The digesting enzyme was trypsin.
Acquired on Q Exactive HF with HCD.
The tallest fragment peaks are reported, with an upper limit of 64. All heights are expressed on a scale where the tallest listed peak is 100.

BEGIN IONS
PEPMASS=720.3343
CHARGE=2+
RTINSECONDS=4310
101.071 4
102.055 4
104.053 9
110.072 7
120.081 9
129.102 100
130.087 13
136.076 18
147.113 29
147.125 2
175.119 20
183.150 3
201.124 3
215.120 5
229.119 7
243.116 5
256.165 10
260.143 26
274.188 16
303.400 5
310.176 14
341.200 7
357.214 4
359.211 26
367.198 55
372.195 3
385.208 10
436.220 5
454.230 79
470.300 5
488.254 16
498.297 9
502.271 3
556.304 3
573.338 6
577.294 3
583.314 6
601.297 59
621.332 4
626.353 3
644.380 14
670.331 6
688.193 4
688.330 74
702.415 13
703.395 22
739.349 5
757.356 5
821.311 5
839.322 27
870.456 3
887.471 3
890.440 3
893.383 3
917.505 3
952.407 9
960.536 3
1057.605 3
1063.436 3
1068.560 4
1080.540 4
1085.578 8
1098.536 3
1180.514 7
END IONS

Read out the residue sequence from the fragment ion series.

In neutral form, the 2+ precursor at m/z 720.3343 has a mass of 1438.654 Da.

With water plus a proton (19.018) as the starting point, the y ladder from the C-terminus reads:
y1 147.113: +128.095 = K
y2 310.176: +163.063 = Y
y3 367.198: +57.022 = G
y4 454.230: +87.032 = S
y5 601.297: +147.067 = F
y6 688.330: +87.033 = S
y7 839.322: +150.992 = C(+47.98)
y8 952.407: +113.085 = L/I
y10 1180.514: +228.107 = a gap (could be D + L/I, or E + V, or M + P, in either order)
From the last y ion up to MH+: 259.15 = a gap (could be K + M, in either order)

b ladder, starting at 1.007 for a proton, read from the N-terminus:
b2 260.143: +259.136 = a gap (could be K + M, in either order)
b3 359.211: +99.068 = V
b4 488.254: +129.043 = E

Putting the steps together: <gap 259.136>VELC[Trioxidation]SFSGYK. This is not a full sequence. L is written for L/I.

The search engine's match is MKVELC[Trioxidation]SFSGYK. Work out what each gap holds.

Gap 259.136 -> MK (259.135)
Calculated mass 1438.647 Da; observed 1438.654 Da.

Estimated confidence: 0.90
Assigned peaks: 147.113 [y1], 310.176 [y2], 367.198 [y3], 454.230 [y4], 601.297 [y5], 688.330 [y6], 839.322 [y7], 952.407 [y8], 1180.514 [y10], 260.143 [b2], 359.211 [b3], 488.254 [b4], 129.102 [y1-18], 130.087 [y1-17], 436.220 [y4-18], 821.311 [y7-18], 1063.436 [y9-18], 243.116 [b2-17], 341.200 [b3-18], 201.124 [internal-VE-28], 229.119 [internal-VE], 357.214 [internal-KVE], 470.300 [internal-KVEL], 102.055 [immonium E], 104.053 [immonium M], 120.081 [immonium F], 136.076 [immonium Y]